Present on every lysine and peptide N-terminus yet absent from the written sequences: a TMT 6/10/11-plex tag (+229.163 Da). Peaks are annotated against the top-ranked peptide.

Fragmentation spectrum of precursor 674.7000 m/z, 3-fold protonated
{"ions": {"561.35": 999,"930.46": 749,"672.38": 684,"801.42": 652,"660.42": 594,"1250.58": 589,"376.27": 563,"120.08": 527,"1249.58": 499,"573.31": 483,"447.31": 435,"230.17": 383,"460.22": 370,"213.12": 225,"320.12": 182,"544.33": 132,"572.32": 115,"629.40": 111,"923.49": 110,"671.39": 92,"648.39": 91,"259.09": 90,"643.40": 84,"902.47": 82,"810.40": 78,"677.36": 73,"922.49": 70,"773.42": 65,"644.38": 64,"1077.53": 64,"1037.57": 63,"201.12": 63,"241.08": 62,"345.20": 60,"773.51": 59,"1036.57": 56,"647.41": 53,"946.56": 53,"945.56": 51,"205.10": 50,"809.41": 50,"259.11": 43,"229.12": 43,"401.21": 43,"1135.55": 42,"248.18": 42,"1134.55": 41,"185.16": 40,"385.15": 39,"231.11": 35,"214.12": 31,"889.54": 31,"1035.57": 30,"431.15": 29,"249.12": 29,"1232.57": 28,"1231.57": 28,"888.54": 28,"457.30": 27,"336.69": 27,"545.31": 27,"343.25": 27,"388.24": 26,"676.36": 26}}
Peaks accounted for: 376.27 [y1], 447.31 [y2], 561.35 [y3], 660.42 [y4], 773.51 [y5], 888.54 [y6], 945.56 [y7], 345.20 [b1], 460.22 [b2], 573.31 [b3], 672.38 [b4], 801.42 [b5], 930.46 [b6], 1077.53 [b7], 1134.55 [b8], 1249.58 [b9], 544.33 [y3-NH3], 643.40 [y4-NH3], 773.42 [y12-NH3++], 1231.57 [b9-H2O], 545.31 [a3], 644.38 [a4], 902.47 [a6], 201.12 [internal DL-CO], 205.10 [internal FG], 214.12 [internal VN], 229.12 [internal DL], 241.08 [internal EE-H2O], 259.09 [internal EE], 320.12 [internal FGD], 120.08 [imm. F], 230.17 [whole tag], 889.54 [y6 iso1], 946.56 [y7 iso1], 1135.55 [b8 iso1], 1232.57 [b9-H2O iso1], 1250.58 [b9 iso1]
ID: DDLVEEFGDIVNAK - near certain, 99%
Modifications: only the fixed ones; Formula: C84[13C]8H146N18[15N]2O30; Monoisotopic mass: 2021.0723 Da; Mass error: +2.9 ppm; Share of listed intensity explained: 85%; Taxon: Drosophila melanogaster; Residues whose order the peaks leave open: none

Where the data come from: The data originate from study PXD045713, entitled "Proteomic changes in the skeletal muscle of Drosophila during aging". The sample was obtained from Drosophila melanogaster. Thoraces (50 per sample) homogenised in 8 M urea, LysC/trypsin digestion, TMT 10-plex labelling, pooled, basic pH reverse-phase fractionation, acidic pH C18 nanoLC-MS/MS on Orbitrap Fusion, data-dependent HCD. Digested with trypsin. Instrument used: Orbitrap Fusion. Fragmentation used: HCD.